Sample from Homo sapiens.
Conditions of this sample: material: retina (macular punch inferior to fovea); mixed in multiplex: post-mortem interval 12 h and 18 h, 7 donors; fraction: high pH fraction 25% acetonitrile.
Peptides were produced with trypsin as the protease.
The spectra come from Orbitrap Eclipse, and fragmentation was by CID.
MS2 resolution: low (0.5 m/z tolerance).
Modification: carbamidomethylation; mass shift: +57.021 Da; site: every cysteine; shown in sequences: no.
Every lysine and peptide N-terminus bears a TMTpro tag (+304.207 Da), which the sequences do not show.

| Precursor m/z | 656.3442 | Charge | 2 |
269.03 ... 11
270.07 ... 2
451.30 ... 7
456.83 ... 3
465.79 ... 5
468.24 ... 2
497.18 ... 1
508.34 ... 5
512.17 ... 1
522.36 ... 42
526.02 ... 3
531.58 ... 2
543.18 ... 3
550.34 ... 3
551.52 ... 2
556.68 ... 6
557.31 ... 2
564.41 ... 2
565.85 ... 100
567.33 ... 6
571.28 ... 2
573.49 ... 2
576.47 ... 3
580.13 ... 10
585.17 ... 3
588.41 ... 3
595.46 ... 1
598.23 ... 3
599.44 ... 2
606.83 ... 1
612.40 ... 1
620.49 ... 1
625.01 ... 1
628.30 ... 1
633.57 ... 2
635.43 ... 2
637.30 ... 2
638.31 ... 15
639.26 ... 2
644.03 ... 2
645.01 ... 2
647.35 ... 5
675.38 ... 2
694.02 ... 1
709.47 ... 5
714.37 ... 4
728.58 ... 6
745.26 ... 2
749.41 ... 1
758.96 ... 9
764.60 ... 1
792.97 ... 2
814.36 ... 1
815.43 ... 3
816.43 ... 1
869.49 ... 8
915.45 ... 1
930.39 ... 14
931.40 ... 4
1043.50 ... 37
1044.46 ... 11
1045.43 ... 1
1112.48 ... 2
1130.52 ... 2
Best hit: YVFTDISY, 99%
Modified residues: only the fixed ones
Elemental formula: C57[13C]7H91N9[15N]2O18
Monoisotopic mass: 1310.6719 Da
Error: +1.5 ppm
From protein: Small ribosomal subunit protein mS22 (MRPS22, P82650)
Protein positions: 156-163
Protein's organism: Homo sapiens
Neutral mass: 1310.674 Da
Cleavage: one end was not made by the enzyme
Residues whose order the peaks leave open: Y1-V2
Identified fragments:
269.03,y_2
567.33,b_2
580.13,y_5-H2O
598.23,y_5
647.35,p-H2O^2
714.37,b_3
815.43,b_4
816.43,b_4 isotope
930.39,b_5
931.40,b_5 isotope
1043.50,b_6
1044.46,b_6 isotope
1130.52,b_7